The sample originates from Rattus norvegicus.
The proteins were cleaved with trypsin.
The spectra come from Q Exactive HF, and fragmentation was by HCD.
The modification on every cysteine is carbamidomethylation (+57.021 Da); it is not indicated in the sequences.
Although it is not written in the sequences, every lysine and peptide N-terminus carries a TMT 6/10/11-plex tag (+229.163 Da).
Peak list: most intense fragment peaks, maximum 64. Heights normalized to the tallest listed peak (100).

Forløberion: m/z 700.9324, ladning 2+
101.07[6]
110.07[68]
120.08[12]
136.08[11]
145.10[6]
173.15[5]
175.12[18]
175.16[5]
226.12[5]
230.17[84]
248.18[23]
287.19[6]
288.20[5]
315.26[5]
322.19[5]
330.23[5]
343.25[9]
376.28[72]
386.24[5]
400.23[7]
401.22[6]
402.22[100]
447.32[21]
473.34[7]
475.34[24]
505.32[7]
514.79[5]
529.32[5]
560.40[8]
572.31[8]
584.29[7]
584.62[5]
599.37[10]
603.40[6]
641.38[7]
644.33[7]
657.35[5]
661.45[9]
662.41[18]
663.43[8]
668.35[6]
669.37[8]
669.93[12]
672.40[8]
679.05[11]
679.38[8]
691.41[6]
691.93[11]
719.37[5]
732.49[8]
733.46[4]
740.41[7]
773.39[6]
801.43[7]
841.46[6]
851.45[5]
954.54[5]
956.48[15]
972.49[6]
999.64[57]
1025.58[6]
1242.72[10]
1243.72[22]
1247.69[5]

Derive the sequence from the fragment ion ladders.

Precursor m/z 700.9324 at 2+ works out to 1399.850 Da neutral mass.

y series, C-terminal residue first, counted from water plus a proton (19.018):
y1 376.28: +357.26 = K(+229.16)
y2 447.32: +71.04 = A
y3 560.40: +113.08 = L/I
y4 661.45: +101.05 = T
y5 732.49: +71.04 = A
y 999.64: +267.15 = a gap of unknown composition
Whole peptide (MH+) minus the last y ion: 401.22 = a gap, perhaps D + G, after taking off the terminal +229.16

b series (read from the N-terminus; start 1.007, a proton):
b1 287.19: +286.18 = G with the terminal +229.16
b2 402.22: +115.03 = D
b 669.37: +267.15 = a gap of unknown composition
b 740.41: +71.04 = A
b 841.46: +101.05 = T
b 954.54: +113.08 = L/I
b 1025.58: +71.04 = A
MH+ - H2O - last b ion: 357.27 = K(+229.16)

That gives GD{267.15}ATLAK; these steps do not settle the rest. L is written for L/I.

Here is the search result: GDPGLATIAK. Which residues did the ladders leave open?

PGL accounts for the 267.15 gap (calc. 267.158).
The whole peptide comes to 1399.844 Da, against 1399.850 measured.

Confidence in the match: very strong
Fragment assignments:
230.17 → intact tag
287.19 → b1
376.28 → y1
402.22 → b2
447.32 → y2
560.40 → y3
641.38 → a5
661.45 → y4
669.37 → b5
691.93 → prec-18(2+)
732.49 → y5
740.41 → b6
841.46 → b7
954.54 → b8
999.64 → y8
1025.58 → b9